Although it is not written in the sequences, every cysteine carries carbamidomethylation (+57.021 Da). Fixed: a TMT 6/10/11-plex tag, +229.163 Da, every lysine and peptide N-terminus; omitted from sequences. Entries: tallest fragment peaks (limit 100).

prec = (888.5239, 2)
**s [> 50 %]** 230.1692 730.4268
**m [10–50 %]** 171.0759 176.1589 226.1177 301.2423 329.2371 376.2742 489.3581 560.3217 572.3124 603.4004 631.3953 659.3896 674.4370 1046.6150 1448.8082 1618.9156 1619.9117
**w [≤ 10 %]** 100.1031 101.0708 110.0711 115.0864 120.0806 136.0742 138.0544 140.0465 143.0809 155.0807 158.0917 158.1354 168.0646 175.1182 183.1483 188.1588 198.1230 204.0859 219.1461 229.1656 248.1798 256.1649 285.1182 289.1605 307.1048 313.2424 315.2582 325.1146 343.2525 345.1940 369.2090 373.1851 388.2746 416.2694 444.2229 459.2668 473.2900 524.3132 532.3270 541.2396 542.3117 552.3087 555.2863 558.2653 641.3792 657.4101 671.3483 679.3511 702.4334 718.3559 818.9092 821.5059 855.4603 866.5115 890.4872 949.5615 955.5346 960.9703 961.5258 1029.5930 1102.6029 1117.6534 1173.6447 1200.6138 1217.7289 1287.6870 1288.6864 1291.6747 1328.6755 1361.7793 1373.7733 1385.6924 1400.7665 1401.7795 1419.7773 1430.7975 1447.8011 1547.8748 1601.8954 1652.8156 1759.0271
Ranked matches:
#1 VSGSVAPQFANIK, probability 99%
Modifications: only the fixed ones; Molecular formula: C75[13C]8H136N18[15N]2O22; Precursor error: -0.8 ppm; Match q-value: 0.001; From protein: Uncharacterized protein (NEMVEDRAFT_v1g207973, A7S7G4); Residues: 990-1002; Cleavage: one end was not made by the enzyme
Matched peaks: intact tag = 230.1692 | b6 = 730.4268 | y1 = 376.2742 | b5 = 659.3896 | b1 = 329.2371 | b4 = 560.3217 | y7 = 1046.6150 | a1 = 301.2423 | y3 = 603.4004 | y2 = 489.3581 | a5 = 631.3953 | y4 = 674.4370 | PQ internal = 226.1177 | y8 = 1117.6534 | b2 = 416.2694 | y5 = 821.5059 | b3 = 473.2900 | a4 = 532.3270 | imm(F) = 120.0806 | b8 = 955.5346 | PQF internal = 373.1851 | PQFANI internal = 671.3483 | PQFAN internal = 558.2653 | b5-18 = 641.3792 | b9 = 1102.6029 | APQF internal = 444.2229 | b11 = 1287.6870 | imm(Q) = 101.0708 | a6 = 702.4334 | y12 = 1447.8011 | b10 = 1173.6447 | b4-18 = 542.3117 | y6 = 949.5615 | b12 = 1400.7665 | y7-17 = 1029.5930 | a2 = 388.2746 | PQ-28 internal = 198.1230 | y4-17 = 657.4101

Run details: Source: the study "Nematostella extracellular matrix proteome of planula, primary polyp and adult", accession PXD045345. Species: Nematostella vectensis. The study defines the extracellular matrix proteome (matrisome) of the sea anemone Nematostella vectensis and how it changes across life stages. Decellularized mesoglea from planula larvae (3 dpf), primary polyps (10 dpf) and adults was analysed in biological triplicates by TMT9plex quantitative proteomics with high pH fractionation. The protease here was trypsin. The instrument in this experiment was Q Exactive.